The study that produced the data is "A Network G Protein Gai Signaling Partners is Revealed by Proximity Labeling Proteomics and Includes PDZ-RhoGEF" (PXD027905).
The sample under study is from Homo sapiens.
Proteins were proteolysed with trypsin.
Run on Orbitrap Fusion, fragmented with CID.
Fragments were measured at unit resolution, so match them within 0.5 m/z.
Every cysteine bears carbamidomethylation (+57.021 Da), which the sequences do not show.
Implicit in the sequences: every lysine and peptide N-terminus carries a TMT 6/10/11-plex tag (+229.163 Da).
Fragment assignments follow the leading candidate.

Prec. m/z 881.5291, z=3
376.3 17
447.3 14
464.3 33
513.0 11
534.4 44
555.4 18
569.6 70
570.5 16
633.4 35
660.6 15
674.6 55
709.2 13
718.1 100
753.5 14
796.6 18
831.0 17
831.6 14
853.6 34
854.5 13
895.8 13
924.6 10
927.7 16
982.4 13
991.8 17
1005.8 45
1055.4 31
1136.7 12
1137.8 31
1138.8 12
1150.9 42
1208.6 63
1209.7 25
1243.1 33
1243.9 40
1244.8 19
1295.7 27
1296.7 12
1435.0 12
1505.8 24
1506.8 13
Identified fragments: y1 at 376.3, y2 at 447.3, b5^2+ at 464.3, b6^2+ at 513.0, y3 at 534.4, b7^2+ at 569.6, y4 at 633.4, b9^2+ at 674.6, b10-H2O^2+ at 709.2, b10^2+ at 718.1, y12^2+ at 753.5, y5 at 796.6, b12^2+ at 831.0, y6 at 853.6, y6 iso1 at 854.5, b13^2+ at 895.8, b5 at 927.7, b15^2+ at 1005.8, b16^2+ at 1055.4, b7 at 1137.8, b7 iso1 at 1138.8, y18^2+ at 1150.9, y9 at 1208.6, y9 iso1 at 1209.7, y10 at 1295.7, y10 iso1 at 1296.7, b10 at 1435.0, y12 at 1505.8, y12 iso1 at 1506.8
Candidate: IGVAKPLPLSPEEGYVSAK, 99%
Mods: only the fixed ones
Precursor error: -0.3 ppm
Bonds covered: 13 of 18